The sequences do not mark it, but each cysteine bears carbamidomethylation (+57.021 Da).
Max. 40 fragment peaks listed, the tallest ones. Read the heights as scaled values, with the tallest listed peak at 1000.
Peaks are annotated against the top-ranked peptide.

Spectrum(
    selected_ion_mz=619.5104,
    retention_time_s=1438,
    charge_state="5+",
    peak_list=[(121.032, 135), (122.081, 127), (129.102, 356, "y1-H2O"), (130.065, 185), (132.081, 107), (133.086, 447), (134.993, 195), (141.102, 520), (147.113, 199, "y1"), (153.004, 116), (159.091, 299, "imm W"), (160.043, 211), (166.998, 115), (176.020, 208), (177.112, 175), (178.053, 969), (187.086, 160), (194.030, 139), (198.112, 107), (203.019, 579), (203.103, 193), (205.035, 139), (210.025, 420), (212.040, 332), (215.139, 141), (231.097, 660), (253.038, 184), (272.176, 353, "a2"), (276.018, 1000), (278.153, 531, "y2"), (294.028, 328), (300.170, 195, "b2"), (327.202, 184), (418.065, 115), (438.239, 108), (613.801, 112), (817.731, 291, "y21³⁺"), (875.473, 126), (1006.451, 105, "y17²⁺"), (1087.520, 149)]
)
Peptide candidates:
1. LWTEIPTKITIHEYDSITDSSRNDMK	possible
Precursor neutral mass: 3092.516 Da

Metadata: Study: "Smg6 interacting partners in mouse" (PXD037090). Sample organism: Mus musculus. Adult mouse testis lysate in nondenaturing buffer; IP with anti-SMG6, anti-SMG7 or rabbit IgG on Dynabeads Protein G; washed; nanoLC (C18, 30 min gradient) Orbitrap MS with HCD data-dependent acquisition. The sample: material: testis lysate; treatment: immunoprecipitation with anti-SMG7. Proteins were cut into peptides with trypsin. Fragmentation: HCD; instrument: LTQ Orbitrap Elite.